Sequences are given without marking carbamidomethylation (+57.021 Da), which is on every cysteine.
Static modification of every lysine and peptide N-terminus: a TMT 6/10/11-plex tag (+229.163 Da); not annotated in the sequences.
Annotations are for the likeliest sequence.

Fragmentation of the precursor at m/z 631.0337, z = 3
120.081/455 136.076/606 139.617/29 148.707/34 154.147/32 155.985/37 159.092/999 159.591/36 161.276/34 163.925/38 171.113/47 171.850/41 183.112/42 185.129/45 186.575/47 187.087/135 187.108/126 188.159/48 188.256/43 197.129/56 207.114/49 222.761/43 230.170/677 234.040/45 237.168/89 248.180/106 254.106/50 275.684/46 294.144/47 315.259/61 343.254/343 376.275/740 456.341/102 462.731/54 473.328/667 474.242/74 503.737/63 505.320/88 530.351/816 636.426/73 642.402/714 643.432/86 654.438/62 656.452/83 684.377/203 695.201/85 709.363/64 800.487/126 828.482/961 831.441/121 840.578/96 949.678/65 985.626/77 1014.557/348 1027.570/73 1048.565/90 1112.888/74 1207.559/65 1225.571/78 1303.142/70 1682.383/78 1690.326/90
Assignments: 376.28 y1+, 473.33 y2+, 237.17 y2++, 530.35 y3+, 643.43 y4+, 343.25 b1+, 456.34 b2+, 642.40 b4+, 828.48 b5+, 1014.56 b6+, 315.26 a1+, 800.49 a5+, 171.11 internal LG, 185.13 internal AL, 136.08 imm(Y), 159.09 imm(W), 230.17 cleaved tag
Candidates, best first:
* ILGEWWYALGPK (99%)
Modifications: only the fixed ones | Molecular formula: C88[13C]8H141N17[15N]2O20 | Calculated mass: 1890.0809 Da | Intensity explained: 68% | Backbone bonds with an ion: 9 of 11 | Protein's organism: Homo sapiens | Observed mass: 1890.079 Da | Stretches of unproven order: G3-E4, Y7-A8

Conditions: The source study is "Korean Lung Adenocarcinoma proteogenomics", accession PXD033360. The sample was taken from Homo sapiens. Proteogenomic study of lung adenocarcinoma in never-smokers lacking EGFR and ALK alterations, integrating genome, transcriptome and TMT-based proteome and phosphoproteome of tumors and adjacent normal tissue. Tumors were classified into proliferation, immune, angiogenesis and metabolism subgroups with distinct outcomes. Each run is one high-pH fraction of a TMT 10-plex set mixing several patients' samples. enzyme=trypsin. Acquisition: HCD on Q Exactive.